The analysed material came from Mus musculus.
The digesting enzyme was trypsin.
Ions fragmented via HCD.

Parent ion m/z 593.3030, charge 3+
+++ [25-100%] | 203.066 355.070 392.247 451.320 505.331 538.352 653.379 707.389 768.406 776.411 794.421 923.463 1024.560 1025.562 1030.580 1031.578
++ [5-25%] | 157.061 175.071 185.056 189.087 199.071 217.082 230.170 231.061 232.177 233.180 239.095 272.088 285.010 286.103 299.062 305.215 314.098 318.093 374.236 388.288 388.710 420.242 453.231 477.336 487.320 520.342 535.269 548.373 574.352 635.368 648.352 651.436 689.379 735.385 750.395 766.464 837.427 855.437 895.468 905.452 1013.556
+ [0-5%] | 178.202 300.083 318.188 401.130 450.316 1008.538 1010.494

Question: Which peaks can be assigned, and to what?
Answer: 451.320: y(1) +K(tmtpro) | 538.352: y(2) +S | 653.379: y(3) +D | 768.406: y(4) +D | 855.437: y(5) +S | 392.247: b(1) +(tmtpro)-S | 505.331: b(2) +L | 707.389: b(4) +SD | 794.421: b(5) +S | 923.463: b(6) +E | 1010.494: b(7) +S | 520.342: y(2)-18 | 635.368: y(3)-18 | 318.188: y(3)-18^2 | 750.395: y(4)-18 | 837.427: y(5)-18 | 487.320: b(2)-18 | 574.352: b(3)-18 | 689.379: b(4)-18 | 776.411: b(5)-18 | 905.452: b(6)-18 | 477.336: a(2) | 895.468: a(6) | 175.071: int(SD-28) | 185.056: int(SD-18) | 189.087: int(SE-28) | 199.071: int(SE-18) | 203.066: int(SD) | 217.082: int(SE) | 231.061: int(DD) | 300.083: int(SDD-18) | 318.093: int(SDD) | 305.215: whole tag

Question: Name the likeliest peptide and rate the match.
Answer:
* (tmtpro)-SLSDSESDDSK(tmtpro) | 99%